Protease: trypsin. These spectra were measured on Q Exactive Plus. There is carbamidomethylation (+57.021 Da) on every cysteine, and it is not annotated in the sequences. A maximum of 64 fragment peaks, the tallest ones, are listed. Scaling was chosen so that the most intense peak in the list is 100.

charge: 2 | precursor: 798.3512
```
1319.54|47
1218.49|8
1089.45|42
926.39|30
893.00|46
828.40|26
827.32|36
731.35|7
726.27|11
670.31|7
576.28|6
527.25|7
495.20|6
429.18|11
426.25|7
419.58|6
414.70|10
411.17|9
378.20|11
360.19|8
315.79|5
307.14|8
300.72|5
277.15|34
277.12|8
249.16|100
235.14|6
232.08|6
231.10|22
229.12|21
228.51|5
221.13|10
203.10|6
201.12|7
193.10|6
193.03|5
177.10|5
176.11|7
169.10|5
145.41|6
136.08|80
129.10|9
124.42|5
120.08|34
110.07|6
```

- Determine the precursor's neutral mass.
  In daltons, 1594.688, from (m/z − 1.00728) × 2.

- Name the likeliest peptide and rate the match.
  1) YITEYVTCQMCK: 99%

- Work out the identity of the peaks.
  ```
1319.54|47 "y10+"
1218.49|8 "y9+"
1089.45|42 "y8+"
926.39|30 "y7+"
893.00|46 "none"
828.40|26 "none"
827.32|36 "y6+"
731.35|7 "none"
726.27|11 "y5+"
670.31|7 "b5+"
576.28|6 "none"
527.25|7 "none"
495.20|6 "none"
429.18|11 "none"
426.25|7 "none"
419.58|6 "none"
414.70|10 "none"
411.17|9 "none"
378.20|11 "b3+"
360.19|8 "b3-H2O+"
315.79|5 "none"
307.14|8 "y2+"
300.72|5 "none"
277.15|34 "b2+"
277.12|8 "none"
249.16|100 "a2+"
235.14|6 "none"
232.08|6 "none"
231.10|22 "internal-TE"
229.12|21 "none"
228.51|5 "none"
221.13|10 "none"
203.10|6 "internal-TE-CO"
201.12|7 "internal-VT"
193.10|6 "none"
193.03|5 "none"
177.10|5 "none"
176.11|7 "none"
169.10|5 "none"
145.41|6 "none"
136.08|80 "Imm-Y"
129.10|9 "y1-H2O+"
124.42|5 "none"
120.08|34 "none"
110.07|6 "none"
```

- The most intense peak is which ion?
  The signal at m/z 249.16 corresponds to a2+, namely the first 2 residues (YI), charge 1+, minus CO.

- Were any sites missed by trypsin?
  None.

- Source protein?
  Putative eukaryotic initiation factor-2 beta (TGGT1_235540, A0A125YH35), residues 171 to 182.

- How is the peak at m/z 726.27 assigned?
  Peak at m/z 726.27, assigned y5+: the last 5 residues (CQMCK), charge 1+.